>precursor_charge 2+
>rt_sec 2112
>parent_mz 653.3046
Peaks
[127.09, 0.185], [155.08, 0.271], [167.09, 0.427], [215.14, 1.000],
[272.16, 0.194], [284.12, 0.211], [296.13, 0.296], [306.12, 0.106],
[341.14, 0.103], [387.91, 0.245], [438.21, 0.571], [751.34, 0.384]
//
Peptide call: [Carbamidomethyl]-HTAAPTDPADGPV
ID confidence: 30%
Competing matches: H[Carbamidomethyl]TAAPTDPADGPV (confidence 5%)
These differ only in where the modification sits.
Peaks accounted for (top candidate): 127.09: internal-GP-CO | 155.08: internal-GP | 167.09: a1 | 215.14: y2 | 272.16: y3 | 284.12: internal-DPA | 296.13: b2 | 341.14: internal-PADG | 438.21: b4 | 751.34: b7

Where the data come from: Biological source: Bos taurus. Recorded for this sample: strain: TBL20 (BL20 infected with Theileria annulata Hissar); material: extracellular vesicles from culture supernatant; treatment: Theileria annulata infection; time: 12 hours conditioning; medium: RPMI with 20% EV-depleted fetal calf serum; extract: ultracentrifugation EV pellet, tryptic digest. Proteins were proteolysed with trypsin. Instrument | Q Exactive.